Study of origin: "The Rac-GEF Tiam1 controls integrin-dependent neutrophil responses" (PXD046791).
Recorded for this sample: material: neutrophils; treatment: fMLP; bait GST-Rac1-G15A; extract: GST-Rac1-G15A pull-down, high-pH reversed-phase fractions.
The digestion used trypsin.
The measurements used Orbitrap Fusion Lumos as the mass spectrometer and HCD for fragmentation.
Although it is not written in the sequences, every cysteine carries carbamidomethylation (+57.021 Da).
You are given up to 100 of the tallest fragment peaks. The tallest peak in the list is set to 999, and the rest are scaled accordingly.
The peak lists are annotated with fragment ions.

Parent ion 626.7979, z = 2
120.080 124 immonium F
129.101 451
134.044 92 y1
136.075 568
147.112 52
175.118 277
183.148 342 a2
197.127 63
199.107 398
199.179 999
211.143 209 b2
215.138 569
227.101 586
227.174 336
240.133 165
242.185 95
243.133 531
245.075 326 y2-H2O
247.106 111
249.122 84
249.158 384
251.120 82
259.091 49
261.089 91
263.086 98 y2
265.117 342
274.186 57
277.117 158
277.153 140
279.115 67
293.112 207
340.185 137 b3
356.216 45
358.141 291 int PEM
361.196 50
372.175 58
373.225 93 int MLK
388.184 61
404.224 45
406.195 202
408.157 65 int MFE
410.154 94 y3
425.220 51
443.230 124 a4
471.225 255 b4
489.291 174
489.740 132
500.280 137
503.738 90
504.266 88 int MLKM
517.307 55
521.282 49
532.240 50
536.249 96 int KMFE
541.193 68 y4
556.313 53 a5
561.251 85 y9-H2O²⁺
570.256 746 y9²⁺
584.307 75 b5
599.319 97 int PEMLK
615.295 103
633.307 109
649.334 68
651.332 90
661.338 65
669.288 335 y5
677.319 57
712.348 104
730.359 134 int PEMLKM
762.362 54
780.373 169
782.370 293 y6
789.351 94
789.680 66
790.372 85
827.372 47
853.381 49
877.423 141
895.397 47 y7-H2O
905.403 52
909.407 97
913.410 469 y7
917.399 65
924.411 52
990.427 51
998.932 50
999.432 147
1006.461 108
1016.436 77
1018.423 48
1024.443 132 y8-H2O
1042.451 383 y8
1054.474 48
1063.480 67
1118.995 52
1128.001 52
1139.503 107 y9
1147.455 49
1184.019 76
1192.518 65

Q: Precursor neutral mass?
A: Result 1251.581 Da; calc: (m/z − 1.00728) × 2.

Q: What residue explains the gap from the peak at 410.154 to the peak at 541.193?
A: The observed gap, 131.039, agrees with the residue mass of methionine (M), 131.040.

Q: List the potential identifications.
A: LPEMLKMFED
Estimated confidence: secure, 99%
Competing matches: -